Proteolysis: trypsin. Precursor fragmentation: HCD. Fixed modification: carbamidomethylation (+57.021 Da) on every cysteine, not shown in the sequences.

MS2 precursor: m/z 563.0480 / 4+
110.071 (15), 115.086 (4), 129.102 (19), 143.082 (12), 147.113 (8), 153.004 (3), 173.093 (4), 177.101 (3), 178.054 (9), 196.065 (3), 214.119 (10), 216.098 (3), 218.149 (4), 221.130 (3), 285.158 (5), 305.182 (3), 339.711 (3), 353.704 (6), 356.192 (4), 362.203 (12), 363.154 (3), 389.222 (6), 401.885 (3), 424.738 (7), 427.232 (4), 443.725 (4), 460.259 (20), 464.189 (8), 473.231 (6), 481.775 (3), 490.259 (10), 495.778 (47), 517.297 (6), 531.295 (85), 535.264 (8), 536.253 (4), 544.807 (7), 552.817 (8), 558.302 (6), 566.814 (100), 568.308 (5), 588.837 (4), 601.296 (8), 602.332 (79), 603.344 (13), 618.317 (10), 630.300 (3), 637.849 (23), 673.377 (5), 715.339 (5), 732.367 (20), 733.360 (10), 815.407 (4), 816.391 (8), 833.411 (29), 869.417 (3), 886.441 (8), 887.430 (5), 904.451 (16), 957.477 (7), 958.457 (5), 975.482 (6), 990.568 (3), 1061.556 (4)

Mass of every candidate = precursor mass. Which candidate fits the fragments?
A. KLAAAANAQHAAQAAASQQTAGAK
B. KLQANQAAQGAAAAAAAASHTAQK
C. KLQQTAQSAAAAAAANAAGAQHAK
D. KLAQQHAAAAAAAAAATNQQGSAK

Answer D: KLAQQHAAAAAAAAAATNQQGSAK.

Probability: 0.99
Interpreted peaks: b12 2+ at 566.814, b11 2+ at 531.295, b13 2+ at 602.332, b10 2+ at 495.778, y8 at 833.411, b14 2+ at 637.849, y7 at 732.367, b9 2+ at 460.259, y1-H2O at 129.102, y9 at 904.451, immonium H at 110.071, AA internal at 143.082, y4 at 362.203, y6 at 618.317, y5 at 490.259, AAA internal at 214.119, y1 at 147.113, y6-NH3 at 601.296, y9-H2O at 886.441, y8-NH3 at 816.391, b8 2+ at 424.738, y10-H2O at 957.477, b6 2+ at 353.704, b7 2+ at 389.222, b12-NH3 2+ at 558.302, y5-NH3 at 473.231, y10 at 975.482, y10-NH3 at 958.457, y7-NH3 at 715.339, AAAA internal at 285.158, b15 2+ at 673.377, y9-NH3 at 887.430, y9-H2O 2+ at 443.725, AA-CO internal at 115.086, y4-NH3 2+ at 173.093, y8-H2O at 815.407, y2 at 218.149, y3 at 305.182, TN internal at 216.098, b13 3+ at 401.885